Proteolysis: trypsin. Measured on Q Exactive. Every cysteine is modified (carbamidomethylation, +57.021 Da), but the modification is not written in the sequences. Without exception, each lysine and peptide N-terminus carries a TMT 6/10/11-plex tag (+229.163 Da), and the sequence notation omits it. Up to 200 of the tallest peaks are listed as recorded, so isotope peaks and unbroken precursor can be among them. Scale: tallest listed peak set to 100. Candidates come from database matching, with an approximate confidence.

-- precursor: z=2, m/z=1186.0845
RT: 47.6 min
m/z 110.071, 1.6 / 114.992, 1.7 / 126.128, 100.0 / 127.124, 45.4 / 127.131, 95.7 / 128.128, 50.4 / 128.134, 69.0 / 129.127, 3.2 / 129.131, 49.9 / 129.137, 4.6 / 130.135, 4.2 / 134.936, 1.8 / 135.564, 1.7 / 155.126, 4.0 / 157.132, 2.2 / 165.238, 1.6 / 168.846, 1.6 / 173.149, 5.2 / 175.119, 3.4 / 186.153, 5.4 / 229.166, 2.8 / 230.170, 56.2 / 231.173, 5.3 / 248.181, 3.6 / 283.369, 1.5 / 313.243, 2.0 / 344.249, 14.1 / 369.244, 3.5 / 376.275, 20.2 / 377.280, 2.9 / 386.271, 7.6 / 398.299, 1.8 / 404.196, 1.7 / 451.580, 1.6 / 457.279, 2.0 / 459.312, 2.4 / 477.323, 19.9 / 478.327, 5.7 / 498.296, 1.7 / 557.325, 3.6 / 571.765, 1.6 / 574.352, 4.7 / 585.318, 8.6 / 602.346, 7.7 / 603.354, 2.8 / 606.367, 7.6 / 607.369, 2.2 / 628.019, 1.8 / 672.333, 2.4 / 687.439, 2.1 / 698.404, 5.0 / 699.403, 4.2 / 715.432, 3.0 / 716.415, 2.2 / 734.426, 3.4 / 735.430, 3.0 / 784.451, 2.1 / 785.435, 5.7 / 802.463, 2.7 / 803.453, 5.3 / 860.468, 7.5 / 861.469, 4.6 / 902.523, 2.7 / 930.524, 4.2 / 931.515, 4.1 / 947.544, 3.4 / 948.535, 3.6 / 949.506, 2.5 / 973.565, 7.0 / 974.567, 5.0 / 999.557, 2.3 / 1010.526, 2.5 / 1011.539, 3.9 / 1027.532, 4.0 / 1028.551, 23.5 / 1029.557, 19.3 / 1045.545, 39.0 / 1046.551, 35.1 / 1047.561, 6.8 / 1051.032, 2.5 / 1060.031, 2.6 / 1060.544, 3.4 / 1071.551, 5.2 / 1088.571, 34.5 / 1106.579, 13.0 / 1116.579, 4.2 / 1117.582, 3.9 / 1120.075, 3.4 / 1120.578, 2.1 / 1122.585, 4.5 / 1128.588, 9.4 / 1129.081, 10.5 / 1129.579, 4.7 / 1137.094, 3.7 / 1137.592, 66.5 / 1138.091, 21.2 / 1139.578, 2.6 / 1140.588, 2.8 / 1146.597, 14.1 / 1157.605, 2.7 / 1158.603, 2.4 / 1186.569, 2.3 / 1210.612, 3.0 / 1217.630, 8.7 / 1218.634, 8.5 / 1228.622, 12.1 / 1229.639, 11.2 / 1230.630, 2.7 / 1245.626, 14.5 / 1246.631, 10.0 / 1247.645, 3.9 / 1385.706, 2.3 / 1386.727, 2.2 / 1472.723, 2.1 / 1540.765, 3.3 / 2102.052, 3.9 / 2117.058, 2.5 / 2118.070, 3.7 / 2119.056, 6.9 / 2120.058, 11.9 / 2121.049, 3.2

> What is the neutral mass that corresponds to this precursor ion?
From (m/z − 1.00728) × 2 we get 2370.154 Da.

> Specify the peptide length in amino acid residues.
Number of residues: 17.

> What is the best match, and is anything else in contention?
RSELSQDAEPAGS(ph)QETK, 0.99

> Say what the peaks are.
126.128 (reporter ion), 127.124 (reporter ion), 127.131 (reporter ion), 128.128 (reporter ion), 128.134 (reporter ion), 129.127 (reporter ion), 129.131 (reporter ion), 129.137 (reporter ion), 130.135 (reporter ion), 230.170 (whole tag), 231.173 (whole tag iso1), 376.275 (y1), 377.280 (y1 iso1), 386.271 (b1), 459.312 (y2-H2O), 477.323 (y2), 478.327 (y2 iso1), 574.352 (a3), 585.318 (b3-NH3), 602.346 (b3), 603.354 (b3 iso1), 606.367 (y3), 607.369 (y3 iso1), 672.333 (y11-H3PO4 2+), 687.439 (a4), 698.404 (b4-NH3), 699.403 (b4-NH3 iso1), 715.432 (b4), 716.415 (y4-H2O), 734.426 (y4), 735.430 (y4 iso1), 784.451 (b5-H2O), 785.435 (b5-NH3), 802.463 (b5), 803.453 (y5-H3PO4), 860.468 (y6-H3PO4), 861.469 (y6-H3PO4 iso1), 902.523 (a6), 930.524 (b6), 1027.532 (b7-H2O), 1028.551 (y8-H3PO4), 1029.557 (y8-H3PO4 iso1), 1045.545 (b7), 1046.551 (b7 iso1), 1047.561 (b7 iso2), 1116.579 (b8), 1117.582 (b8 iso1), 1137.094 (prec-H3PO4 2+), 1157.605 (y9-H3PO4), 1158.603 (y9-H3PO4 iso1), 1217.630 (a9), 1218.634 (a9 iso1), 1245.626 (b9), 1246.631 (b9 iso1), 1247.645 (b9 iso2)

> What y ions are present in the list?
y1, y2, y3 and y4.

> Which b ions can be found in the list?
b1, b3, b4, b5, b6, b7, b8 and b9.

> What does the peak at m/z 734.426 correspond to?
Ion y4 is the peak at m/z 734.426: the last 4 residues (QETK), charge 1+.